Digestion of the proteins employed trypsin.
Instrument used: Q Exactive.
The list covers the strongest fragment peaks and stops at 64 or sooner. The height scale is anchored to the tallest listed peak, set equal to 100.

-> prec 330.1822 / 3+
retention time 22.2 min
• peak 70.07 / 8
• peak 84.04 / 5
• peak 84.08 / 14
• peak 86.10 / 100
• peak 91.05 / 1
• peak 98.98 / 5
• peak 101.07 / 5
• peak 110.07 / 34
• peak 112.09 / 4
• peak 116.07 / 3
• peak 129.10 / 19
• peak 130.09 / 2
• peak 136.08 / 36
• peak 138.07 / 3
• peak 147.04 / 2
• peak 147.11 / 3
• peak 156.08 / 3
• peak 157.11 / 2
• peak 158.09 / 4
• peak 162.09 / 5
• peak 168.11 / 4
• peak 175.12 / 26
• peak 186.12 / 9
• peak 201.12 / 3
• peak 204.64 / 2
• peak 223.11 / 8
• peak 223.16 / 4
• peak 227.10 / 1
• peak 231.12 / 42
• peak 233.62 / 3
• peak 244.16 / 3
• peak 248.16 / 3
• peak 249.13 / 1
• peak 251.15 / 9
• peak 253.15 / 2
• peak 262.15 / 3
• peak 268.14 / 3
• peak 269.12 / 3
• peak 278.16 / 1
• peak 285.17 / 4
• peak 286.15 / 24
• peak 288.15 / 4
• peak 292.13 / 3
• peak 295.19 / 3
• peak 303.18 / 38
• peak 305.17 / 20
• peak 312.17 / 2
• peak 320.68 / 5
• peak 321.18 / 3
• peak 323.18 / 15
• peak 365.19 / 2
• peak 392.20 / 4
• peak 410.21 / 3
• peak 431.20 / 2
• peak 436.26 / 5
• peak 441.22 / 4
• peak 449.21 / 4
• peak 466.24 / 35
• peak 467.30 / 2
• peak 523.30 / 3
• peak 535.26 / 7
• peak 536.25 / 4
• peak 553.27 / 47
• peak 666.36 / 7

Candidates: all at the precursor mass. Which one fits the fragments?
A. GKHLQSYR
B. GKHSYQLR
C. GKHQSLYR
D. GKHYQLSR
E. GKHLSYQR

The answer is E. Ion matches (b and y): 7 for A, 6 for B, 5 for C, 6 for D and 12 for E.

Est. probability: 0.99
Fragment matches: imm. L/I = 86.10, y4 = 553.27, y2 = 303.18, imm. Y = 136.08, y3 = 466.24, imm. H = 110.07, y1 = 175.12, y2-NH3 = 286.15, b3-H2O = 305.17, b3 = 323.18, imm. K-NH3 = 84.08, internal HL = 251.15, b2 = 186.12, y5 = 666.36, y4-H2O = 535.26, b3++ = 162.09, b4 = 436.26, imm. Q-NH3 = 84.04, imm. Q = 101.07, y4-NH3 = 536.25, y3-NH3 = 449.21, b2-H2O = 168.11, imm. R-NH3 = 112.09, y1-NH3 = 158.09, internal HL-CO = 223.16, y2-H2O = 285.17, internal LS = 201.12, y3++ = 233.62, b5 = 523.30, b5++ = 262.15, internal YQ = 292.13, a3 = 295.19, b5-H2O++ = 253.15, y1-H2O = 157.11